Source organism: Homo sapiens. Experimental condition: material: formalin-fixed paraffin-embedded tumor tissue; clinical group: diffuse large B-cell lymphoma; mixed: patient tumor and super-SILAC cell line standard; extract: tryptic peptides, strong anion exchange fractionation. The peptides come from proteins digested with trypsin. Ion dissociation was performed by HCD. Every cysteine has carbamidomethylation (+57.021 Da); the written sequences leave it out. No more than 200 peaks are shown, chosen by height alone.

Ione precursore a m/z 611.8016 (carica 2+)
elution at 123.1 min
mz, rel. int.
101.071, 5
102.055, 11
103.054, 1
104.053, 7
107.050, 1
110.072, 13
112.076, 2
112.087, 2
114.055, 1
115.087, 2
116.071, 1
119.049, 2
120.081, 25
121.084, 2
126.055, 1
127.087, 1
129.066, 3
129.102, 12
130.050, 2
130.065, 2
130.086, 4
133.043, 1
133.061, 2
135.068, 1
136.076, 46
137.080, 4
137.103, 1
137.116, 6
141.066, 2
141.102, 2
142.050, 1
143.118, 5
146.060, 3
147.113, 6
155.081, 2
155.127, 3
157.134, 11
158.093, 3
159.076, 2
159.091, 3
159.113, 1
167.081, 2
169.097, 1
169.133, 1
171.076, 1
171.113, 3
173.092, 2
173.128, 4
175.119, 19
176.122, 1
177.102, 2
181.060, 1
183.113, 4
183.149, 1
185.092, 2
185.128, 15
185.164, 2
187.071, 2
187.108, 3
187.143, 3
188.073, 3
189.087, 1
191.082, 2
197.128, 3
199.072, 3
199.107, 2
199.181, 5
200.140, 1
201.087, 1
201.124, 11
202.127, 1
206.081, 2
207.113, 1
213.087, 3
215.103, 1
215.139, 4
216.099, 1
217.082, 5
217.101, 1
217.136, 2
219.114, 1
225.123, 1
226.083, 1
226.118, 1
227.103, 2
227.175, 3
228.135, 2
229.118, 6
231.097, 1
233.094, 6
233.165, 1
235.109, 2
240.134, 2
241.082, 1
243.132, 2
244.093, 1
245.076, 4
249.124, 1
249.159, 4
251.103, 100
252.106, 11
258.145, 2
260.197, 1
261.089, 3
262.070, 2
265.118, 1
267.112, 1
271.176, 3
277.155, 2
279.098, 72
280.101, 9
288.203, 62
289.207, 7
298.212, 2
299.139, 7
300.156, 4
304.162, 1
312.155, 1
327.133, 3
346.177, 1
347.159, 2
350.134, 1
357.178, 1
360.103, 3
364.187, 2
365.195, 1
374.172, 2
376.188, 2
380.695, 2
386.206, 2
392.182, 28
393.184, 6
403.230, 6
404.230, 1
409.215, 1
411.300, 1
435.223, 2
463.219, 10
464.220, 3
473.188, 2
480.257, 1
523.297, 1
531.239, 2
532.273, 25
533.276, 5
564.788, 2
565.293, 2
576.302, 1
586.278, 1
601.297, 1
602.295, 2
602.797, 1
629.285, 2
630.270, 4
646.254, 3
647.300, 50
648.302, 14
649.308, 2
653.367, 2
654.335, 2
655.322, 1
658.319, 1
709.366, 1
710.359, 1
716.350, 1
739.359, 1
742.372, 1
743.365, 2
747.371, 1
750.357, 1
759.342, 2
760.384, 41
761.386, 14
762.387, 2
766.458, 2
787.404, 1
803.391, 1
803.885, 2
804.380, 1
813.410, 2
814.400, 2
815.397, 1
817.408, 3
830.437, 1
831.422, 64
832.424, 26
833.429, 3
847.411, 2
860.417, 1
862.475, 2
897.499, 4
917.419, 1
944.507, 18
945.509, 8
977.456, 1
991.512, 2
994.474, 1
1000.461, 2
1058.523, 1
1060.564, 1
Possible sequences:
#1 DYIALN[+0.9840]EDLR (prob. 65%)
#2 DYLALN[+0.9840]EDLR (prob. 30%)
I/L variants: identical fragment masses.
Observed mass: 1221.589 Da
Peaks accounted for for the leading candidate: a2 at 251.103; b2 at 279.098; y7 at 831.422; y2 at 288.203; y5 at 647.300; Y immonium at 136.076; y6 at 760.384; b3 at 392.182; y7 isotope at 832.424; y4 at 532.273; y1 at 175.119; y8 at 944.507; int(IA) at 185.128; y5 isotope at 648.302; y6 isotope at 761.386; int(IA-CO) at 157.134; E immonium at 102.055; int(LN[+0.9840]-CO) at 201.124; a2 isotope at 252.106; b4 at 463.219; b2 isotope at 280.101; y8 isotope at 945.509; y2 isotope at 289.207; y3 at 403.230; b3 isotope at 393.184; int(LN[+0.9840]) at 229.118; y4 isotope at 533.276; int(N[+0.9840]E-CO) at 217.082; int(YI-CO) at 249.159; y5-NH3 at 630.270; int(ALN[+0.9840]) at 300.156; Y immonium isotope at 137.080; int(N[+0.9840]E) at 245.076; y7 2nd isotope at 833.429; y1-NH3 at 158.093; int(N[+0.9840]ED) at 360.103; b2-H2O at 261.089; b4 isotope at 464.220; y2-NH3 at 271.176; a3 at 364.187; int(YI) at 277.155; y7-NH3 at 814.400; int(IAL) at 298.212; y6 2nd isotope at 762.387; a4 at 435.223; int(LN[+0.9840]ED) at 473.188; b3-H2O at 374.172; y6^2+ at 380.695; y5-H2O at 629.285; y7-H2O at 813.410; R-NH3 immonium at 112.087; y3-NH3 at 386.206; y5 2nd isotope at 649.308; int(LN[+0.9840]-CO) isotope at 202.127; y6-H2O at 742.372; b5 at 576.302; y1 isotope at 176.122; y7-NH3 isotope at 815.397; y3 isotope at 404.230